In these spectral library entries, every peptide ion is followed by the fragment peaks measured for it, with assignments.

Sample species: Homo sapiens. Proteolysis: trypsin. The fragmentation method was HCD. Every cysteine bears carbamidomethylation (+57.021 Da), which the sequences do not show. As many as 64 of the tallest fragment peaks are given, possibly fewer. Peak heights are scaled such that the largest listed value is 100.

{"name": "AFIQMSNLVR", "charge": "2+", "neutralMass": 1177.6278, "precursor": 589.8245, "MZ": [101.07,104.05,110.07,120.08,131.12,159.09,159.11,166.06,167.08,175.12,177.04,191.12,205.18,205.18,205.19,207.12,208.20,209.97,219.11,225.12,231.12,233.17,235.12,240.74,242.15,251.15,258.12,261.16,274.19,287.18,305.05,332.20,347.17,349.22,359.03,372.06,387.27,389.22,409.79,415.22,450.25,460.26,477.18,501.32,532.04,549.32,557.24,562.56,575.04,618.86,627.29,648.38,719.39,731.32,829.44,830.42,847.45,925.50,934.23,943.51,960.53,1004.39,1131.13,1194.57], "I": [7,1,21,51,12,1,1,1,2,18,2,52,4,13,17,2,1,1,75,5,11,5,1,1,22,1,1,4,8,1,4,6,1,2,2,1,2,1,1,4,2,2,1,9,2,4,2,1,2,1,1,1,87,1,7,17,100,1,1,2,40,1,1,1], "ann": ["Q immonium","M immonium","","F immonium","","","","","","y1","","a2","","","","","","","b2","","","internal FI-CO","","","internal IQ","","","internal FI","y2","","","b3","","","","","y3","internal FIQ","","y7-H2O 2+","","b4","","y4","","","","","","","","","y6","","y7-H2O","y7-NH3","y7","","","y8-NH3","y8","","",""]}
ID confidence: confident, 99%

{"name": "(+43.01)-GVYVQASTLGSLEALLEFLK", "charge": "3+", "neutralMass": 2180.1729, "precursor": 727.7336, "MZ": [101.07,102.06,110.07,120.08,129.10,130.09,136.08,146.06,147.11,157.10,171.15,172.11,173.13,184.07,187.09,187.11,187.14,199.14,200.10,201.12,204.13,215.14,228.13,235.14,240.13,242.11,243.13,245.13,260.20,263.14,268.17,299.17,325.29,335.17,339.27,353.15,363.17,370.17,372.19,390.20,391.20,407.27,460.29,462.24,536.31,590.29,649.39,660.40,661.33,718.88,746.91,762.48,805.44,833.51,851.98,962.56,1075.64,1110.57,1162.67,1201.69,1219.70,1332.78,1520.86,1591.89], "I": [11,12,12,27,21,13,100,9,32,7,55,19,12,8,7,7,6,26,83,11,6,9,15,17,6,7,9,10,16,9,7,8,9,14,7,6,100,8,15,6,11,22,8,46,28,7,32,18,27,10,8,24,7,46,8,46,19,6,11,7,51,9,9,6], "ann": ["Q immonium","E immonium","","F immonium","y1-H2O","y1-NH3","Y immonium","","y1","","","a2","internal SL-CO","","","","internal TL-CO","","b2","internal SL","y3 2+","internal TL","internal VQ","internal VY-CO","","","internal LE","","y2","internal VY","","internal VQA","","a3","","","b3","","","internal LEF","internal YVQ","y3","","b4","y4","b5","y5","","b6","","","y6","","y7","","y8","y9","","y10","y11-H2O","y11","y12","y14","y15"]}
ID confidence: confident, 99%

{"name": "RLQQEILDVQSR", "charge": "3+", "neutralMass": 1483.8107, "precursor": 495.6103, "MZ": [175.12,187.11,197.13,199.18,201.12,203.12,215.10,227.17,229.12,231.12,240.10,241.08,245.14,249.66,258.11,262.15,263.66,270.19,305.67,314.18,319.67,328.18,342.20,352.11,359.20,361.72,362.22,370.72,372.20,373.18,384.72,390.21,398.25,415.28,415.74,437.25,441.26,489.28,490.58,509.28,526.31,586.30,587.28,589.31,604.30,621.83,627.36,628.81,629.30,638.32,655.35,678.34,678.83,688.38,699.38,700.36,717.39,740.44,751.41,768.44,830.47,881.52,959.52,996.55], "I": [3,3,1,2,2,4,2,1,6,1,1,3,2,2,5,7,5,7,1,4,5,28,1,3,10,3,1,9,1,2,8,22,17,4,1,2,2,35,1,1,23,2,2,1,93,2,4,1,10,3,100,2,6,2,2,2,91,4,4,54,15,5,2,9], "ann": ["y1","internal DV-CO","","internal IL-CO","internal LD-CO","","internal DV","internal IL","internal LD","","internal QE-H2O","","y4 2+","","internal QE","y2","b4 2+","b2","","","b5-NH3 2+","b5 2+","internal ILD","","y6 2+","","","","y3-H2O","y3-NH3","b6 2+","y3","b3","","y7 2+","","b7 2+","y4","","b4-NH3","b4","y5-H2O","y5-NH3","","y5","","a5","","","b5-NH3","b5","","","","y6-H2O","y6-NH3","y6","a6","b6-NH3","b6","y7","b7","y8","b8"]}
ID confidence: confident, 99%